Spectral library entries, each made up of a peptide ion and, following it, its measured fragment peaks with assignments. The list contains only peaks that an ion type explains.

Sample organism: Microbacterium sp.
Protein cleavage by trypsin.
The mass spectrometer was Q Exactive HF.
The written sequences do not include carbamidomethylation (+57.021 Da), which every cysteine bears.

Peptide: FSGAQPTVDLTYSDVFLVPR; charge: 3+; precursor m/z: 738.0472
171.112 / 0.121 int PT-CO | 173.129 / 0.696 int TV-CO | 175.119 / 0.778 y1 | 185.166 / 0.123 int LV-CO | 199.110 / 0.114 int PT
201.123 / 0.347 int TV | 207.112 / 0.129 a2 | 213.160 / 0.155 int LV | 216.099 / 0.121 int SGA | 217.097 / 0.104 b2-H2O
235.107 / 0.175 b2 | 255.144 / 0.397 y2-NH3 | 272.172 / 1.000 y2 | 335.172 / 0.128 a4 | 363.167 / 0.180 b4
371.239 / 0.622 y3 | 413.203 / 0.318 int PTVD | 484.326 / 0.521 y4 | 491.225 / 0.432 b5 | 631.392 / 0.969 y5
730.456 / 0.356 y6 | 788.401 / 0.119 b8 | 845.488 / 0.325 y7 | 932.531 / 0.657 y8 | 1095.585 / 0.165 y9
1096.590 / 0.168 y9 isotope
Est. probability: 99%

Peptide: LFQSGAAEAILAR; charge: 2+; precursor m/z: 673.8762
101.071 / 0.570 immonium Q | 120.081 / 0.847 immonium F | 175.119 / 0.187 y1 | 188.103 / 0.034 int QS-CO | 198.088 / 0.093 int QS-H2O
201.088 / 0.040 int AE | 216.098 / 0.134 int QS | 233.165 / 0.682 a2 | 246.157 / 0.107 y2 | 261.160 / 0.224 b2
272.124 / 0.039 int AAE | 276.135 / 0.201 int FQ | 359.240 / 0.158 y3 | 363.168 / 0.041 int FQS | 389.218 / 0.080 b3
472.325 / 0.094 y4 | 476.250 / 0.018 b4 | 534.797 / 0.031 y11-H2O 2+ | 543.361 / 0.272 y5 | 743.442 / 0.398 y7
814.480 / 0.160 y8 | 871.501 / 0.514 y9 | 940.519 / 0.042 y10-H2O | 958.533 / 1.000 y10 | 1068.582 / 0.067 y11-H2O
1069.567 / 0.155 y11-NH3 | 1086.592 / 0.359 y11 | 1233.660 / 0.017 y12
Est. probability: 99%